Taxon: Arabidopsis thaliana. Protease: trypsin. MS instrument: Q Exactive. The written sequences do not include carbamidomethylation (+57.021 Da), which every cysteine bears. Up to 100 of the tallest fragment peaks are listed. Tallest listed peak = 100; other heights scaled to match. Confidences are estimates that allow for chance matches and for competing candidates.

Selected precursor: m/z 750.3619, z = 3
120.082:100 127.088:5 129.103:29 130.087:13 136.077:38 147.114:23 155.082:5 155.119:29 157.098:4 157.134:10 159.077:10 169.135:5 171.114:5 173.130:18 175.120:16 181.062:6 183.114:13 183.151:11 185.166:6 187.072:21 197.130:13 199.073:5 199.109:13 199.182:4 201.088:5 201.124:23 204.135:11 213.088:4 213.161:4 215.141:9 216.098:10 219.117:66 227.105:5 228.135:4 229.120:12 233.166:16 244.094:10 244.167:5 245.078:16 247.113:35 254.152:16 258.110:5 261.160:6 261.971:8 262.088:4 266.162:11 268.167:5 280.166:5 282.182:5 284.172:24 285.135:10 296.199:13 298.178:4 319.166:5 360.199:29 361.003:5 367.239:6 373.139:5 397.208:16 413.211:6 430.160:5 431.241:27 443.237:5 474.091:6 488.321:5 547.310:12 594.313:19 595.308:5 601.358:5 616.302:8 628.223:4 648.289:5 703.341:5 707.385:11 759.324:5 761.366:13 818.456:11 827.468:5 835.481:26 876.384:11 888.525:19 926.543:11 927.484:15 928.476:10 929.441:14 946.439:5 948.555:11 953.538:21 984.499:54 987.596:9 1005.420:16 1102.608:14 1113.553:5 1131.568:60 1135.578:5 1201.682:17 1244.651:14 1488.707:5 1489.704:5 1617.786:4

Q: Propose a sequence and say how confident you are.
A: {"M[Oxidation]VLSGEGADEIFGGYLYFHK": "98%"}

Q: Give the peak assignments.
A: 120.08 (immonium F), 129.10 (y1-H2O), 130.09 (y1-NH3), 136.08 (immonium Y), 147.11 (y1), 159.08 (int(GE-CO)), 173.13 (int(LS-CO)), 183.11 (b2-CH4SO), 185.17 (int(VL-CO)), 187.07 (int(GE)), 201.12 (int(LS)), 213.16 (int(VL)), 219.12 (a2), 233.17 (int(IF-CO)), 244.09 (int(GEG)), 245.08 (int(DE)), 247.11 (b2), 258.11 (int(EGA)), 261.16 (int(IF)), 266.16 (y2-H2O), 284.17 (y2), 285.14 (int(FH)), 296.20 (b3-CH4SO), 360.20 (b3), 373.14 (int(EGAD)), 431.24 (y3), 594.31 (y4), 707.39 (y5), 761.37 (b8), 876.38 (b9), 927.48 (y7), 984.50 (y8), 1005.42 (b10), 1131.57 (y9), 1244.65 (y10), 1488.71 (y12), 1489.70 (y12 isotope)

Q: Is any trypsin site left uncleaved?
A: There are none.

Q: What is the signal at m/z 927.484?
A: The peak at m/z 927.484 is y7: the last 7 residues (GYLYFHK), charge 1+.

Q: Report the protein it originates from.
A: Asparagine synthetase [glutamine-hydrolyzing] 1 (ASN1, P49078), residues 338 to 357 (not unique: other genes encoding it, 3).